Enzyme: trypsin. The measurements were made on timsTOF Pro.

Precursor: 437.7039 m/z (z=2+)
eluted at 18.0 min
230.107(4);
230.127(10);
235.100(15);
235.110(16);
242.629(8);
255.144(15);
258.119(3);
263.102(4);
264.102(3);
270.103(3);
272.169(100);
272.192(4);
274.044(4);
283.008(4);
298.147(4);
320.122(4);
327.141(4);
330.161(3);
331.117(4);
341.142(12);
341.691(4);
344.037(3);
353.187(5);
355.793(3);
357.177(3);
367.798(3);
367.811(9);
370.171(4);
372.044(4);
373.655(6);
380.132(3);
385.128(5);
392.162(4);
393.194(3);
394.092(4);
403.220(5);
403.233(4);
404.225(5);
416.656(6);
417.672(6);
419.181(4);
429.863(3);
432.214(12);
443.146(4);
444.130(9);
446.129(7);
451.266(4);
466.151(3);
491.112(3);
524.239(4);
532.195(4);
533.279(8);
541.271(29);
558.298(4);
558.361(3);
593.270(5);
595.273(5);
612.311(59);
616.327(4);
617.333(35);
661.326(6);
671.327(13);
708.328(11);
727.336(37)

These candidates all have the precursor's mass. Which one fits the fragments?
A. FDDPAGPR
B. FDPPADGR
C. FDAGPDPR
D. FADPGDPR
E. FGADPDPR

C
Count the b and y ions that match: 4 for A, 3 for B, 6 for C, 3 for D and 3 for E.

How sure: 99%
Labelled peaks: y2 +PR 272.169; y4^2+ +PD 242.629; y5 +G 541.271; y6 +A 612.311; y7 +D 727.336; b2 +FD 263.102; y2-NH3 255.144; y3-NH3 370.171; y5-NH3 524.239; y6-NH3^2+ 298.147; a2 235.110